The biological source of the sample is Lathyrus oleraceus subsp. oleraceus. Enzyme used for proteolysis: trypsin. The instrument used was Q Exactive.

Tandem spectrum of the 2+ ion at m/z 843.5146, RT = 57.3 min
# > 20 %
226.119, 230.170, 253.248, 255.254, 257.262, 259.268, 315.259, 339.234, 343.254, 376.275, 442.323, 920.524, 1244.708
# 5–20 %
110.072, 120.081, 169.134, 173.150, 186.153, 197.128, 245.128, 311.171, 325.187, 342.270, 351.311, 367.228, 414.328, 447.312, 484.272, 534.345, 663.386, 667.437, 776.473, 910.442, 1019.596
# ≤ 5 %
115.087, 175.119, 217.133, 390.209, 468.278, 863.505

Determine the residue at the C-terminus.
K = lysine.

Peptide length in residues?
It has 12 residues.

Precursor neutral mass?
1685.015 Da, i.e. (m/z − 1.00728) × 2.

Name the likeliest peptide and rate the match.
(+229.16)-IVPQVGSIESAK(+229.16)
Confidence in the match: very strong
Runners-up: n/a

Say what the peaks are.
376.28 -> y1; 447.31 -> y2; 534.35 -> y3; 663.39 -> y4; 776.47 -> y5; 863.51 -> y6; 920.52 -> y7; 1019.60 -> y8; 1244.71 -> y10; 343.25 -> b1; 442.32 -> b2; 667.44 -> b4; 315.26 -> a1; 414.33 -> a2; 325.19 -> internal VPQ; 230.17 -> cleaved tag

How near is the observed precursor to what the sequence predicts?
Theoretical m/z = 843.5137, thus error = +1.0 ppm.

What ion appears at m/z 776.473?
At m/z 776.473 the ion is y5, which denotes the last 5 residues (IESAK), charge 1+.

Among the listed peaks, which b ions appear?
b1, b2 and b4.

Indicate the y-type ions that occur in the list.
y1, y2, y3, y4, y5, y6, y7, y8 and y10.